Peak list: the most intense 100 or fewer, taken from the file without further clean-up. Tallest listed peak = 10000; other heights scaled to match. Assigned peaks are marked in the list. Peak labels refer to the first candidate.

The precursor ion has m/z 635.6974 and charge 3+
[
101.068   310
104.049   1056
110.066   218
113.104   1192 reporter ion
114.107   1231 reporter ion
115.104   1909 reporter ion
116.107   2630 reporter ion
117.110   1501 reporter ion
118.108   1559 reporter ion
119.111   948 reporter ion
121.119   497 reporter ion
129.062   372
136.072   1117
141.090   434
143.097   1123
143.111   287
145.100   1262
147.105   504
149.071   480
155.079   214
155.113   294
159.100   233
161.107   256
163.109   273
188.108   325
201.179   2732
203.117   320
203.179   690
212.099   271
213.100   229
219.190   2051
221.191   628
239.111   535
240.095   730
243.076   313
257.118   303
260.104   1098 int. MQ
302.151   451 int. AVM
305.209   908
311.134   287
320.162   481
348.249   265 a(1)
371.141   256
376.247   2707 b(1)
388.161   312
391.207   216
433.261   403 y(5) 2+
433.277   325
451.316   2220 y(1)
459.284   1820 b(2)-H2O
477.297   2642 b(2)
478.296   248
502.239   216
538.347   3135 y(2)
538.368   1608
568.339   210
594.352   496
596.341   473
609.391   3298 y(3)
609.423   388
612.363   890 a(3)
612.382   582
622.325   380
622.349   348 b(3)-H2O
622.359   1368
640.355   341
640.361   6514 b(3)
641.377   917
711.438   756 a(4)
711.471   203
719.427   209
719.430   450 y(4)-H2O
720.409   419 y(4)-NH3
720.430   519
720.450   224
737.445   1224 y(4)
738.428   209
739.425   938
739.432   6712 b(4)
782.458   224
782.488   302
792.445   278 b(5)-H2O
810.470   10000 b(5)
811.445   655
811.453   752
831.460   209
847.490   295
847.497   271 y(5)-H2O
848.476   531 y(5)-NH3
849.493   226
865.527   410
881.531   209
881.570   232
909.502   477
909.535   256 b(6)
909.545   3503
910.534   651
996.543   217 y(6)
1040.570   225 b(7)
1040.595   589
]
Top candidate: [iTRAQ8plex]-ATYVAVMQQASK[iTRAQ8plex] (high, 99%)
Modified residues: an iTRAQ 8-plex tag on the N-terminus and an iTRAQ 8-plex tag on K12; Formula: C70[13C]14H141N21[15N]2O24S; Precursor error: +2.8 ppm; Observed mass: 1904.070 Da; Stretches of unproven order: none

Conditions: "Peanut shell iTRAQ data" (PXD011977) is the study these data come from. The sample was taken from Arachis hypogaea. Experimental condition: run type: fraction series; material: shell; extract: high-pH reversed-phase peptide fraction; itraq channels: mixed treatment conditions. Enzyme: trypsin. The data come from TripleTOF 5600.